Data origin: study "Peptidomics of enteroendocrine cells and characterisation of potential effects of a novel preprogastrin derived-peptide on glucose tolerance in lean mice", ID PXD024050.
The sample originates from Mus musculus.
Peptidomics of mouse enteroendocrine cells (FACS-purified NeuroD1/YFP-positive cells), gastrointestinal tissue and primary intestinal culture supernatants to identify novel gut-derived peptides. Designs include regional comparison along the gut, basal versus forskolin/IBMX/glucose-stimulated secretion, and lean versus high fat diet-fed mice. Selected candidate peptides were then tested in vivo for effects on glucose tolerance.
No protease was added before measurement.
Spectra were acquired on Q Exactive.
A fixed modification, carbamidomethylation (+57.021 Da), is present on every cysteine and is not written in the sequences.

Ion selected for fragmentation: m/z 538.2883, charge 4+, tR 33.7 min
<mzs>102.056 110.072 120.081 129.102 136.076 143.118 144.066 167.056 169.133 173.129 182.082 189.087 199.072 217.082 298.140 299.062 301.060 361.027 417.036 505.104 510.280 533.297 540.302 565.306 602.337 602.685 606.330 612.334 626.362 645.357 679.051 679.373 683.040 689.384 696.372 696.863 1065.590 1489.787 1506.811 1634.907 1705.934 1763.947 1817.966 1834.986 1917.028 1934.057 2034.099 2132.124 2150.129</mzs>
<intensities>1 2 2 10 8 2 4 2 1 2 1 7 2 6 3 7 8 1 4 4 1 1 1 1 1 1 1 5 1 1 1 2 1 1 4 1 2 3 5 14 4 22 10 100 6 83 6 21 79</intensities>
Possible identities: {"DTVAEKALQEYRRKSRAE": "fairly confident"}
Formula: C90H152N30O31; Calculated monoisotopic mass: 2149.1240 Da; Matched intensity: 78%; Protein: Clusterin (Clu, Q06890); Protein positions: 431-448; Precursor neutral mass: 2149.124 Da
Assignments:
- 1834.986: y15
- 1934.057: y16
- 2150.129: prec
- 1763.947: y14
- 1634.907: y13
- 1817.966: y15-NH3
- 136.076: Y immonium
- 189.087: a2
- 1917.028: y16-NH3
- 217.082: b2
- 612.334: y15+++
- 1506.811: y12
- 298.140: b3-H2O
- 1489.787: y12-NH3
- 1065.590: y8
- 199.072: b2-H2O
- 645.357: y16+++
- 102.056: E immonium
- 533.297: y8++